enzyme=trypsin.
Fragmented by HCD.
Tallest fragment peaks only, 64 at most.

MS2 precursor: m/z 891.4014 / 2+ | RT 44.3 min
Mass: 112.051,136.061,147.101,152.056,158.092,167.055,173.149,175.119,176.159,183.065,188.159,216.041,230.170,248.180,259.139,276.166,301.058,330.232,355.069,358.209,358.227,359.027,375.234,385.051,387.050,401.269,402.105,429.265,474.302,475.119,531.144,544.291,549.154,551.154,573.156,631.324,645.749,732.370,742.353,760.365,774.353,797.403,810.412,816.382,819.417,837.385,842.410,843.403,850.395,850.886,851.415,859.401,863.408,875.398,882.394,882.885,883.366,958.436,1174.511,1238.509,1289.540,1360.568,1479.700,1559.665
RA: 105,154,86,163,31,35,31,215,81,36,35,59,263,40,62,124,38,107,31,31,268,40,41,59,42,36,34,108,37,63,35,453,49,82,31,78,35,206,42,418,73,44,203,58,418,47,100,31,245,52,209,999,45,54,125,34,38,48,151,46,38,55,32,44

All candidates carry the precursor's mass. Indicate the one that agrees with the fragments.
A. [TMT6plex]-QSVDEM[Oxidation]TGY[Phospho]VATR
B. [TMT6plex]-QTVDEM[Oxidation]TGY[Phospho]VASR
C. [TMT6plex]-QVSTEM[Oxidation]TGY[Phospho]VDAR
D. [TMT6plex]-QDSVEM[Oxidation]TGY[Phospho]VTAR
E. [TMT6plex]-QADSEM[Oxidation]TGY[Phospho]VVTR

[TMT6plex]-QADSEM[Oxidation]TGY[Phospho]VVTR, listed as E. The matched b and y ions number 3 for A, 2 for B, 2 for C, 2 for D and 12 for E.

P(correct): 0.99
Identified fragments:
mz,ion
158.092,y1-NH3
175.119,y1
216.041,imm. Y(ph)
230.170,cleaved tag
259.139,y2-NH3
276.166,y2
330.232,a1
358.209,y3-NH3
358.227,b1
375.234,y3
401.269,a2
402.105,TGY[Phospho] internal
429.265,b2
474.302,y4
544.291,b3
631.324,b4
732.370,a5
742.353,b5-H2O
760.365,b5
774.353,y6
842.410,prec-H3PO4 2+
843.403,b6-CH4SO
859.401,prec-CH4SO 2+
875.398,y7
882.394,prec-H2O 2+
882.885,prec-NH3 2+
958.436,y8-CH4SO
1174.511,y10-CH4SO
1238.509,y10
1289.540,y11-CH4SO
1360.568,y12-CH4SO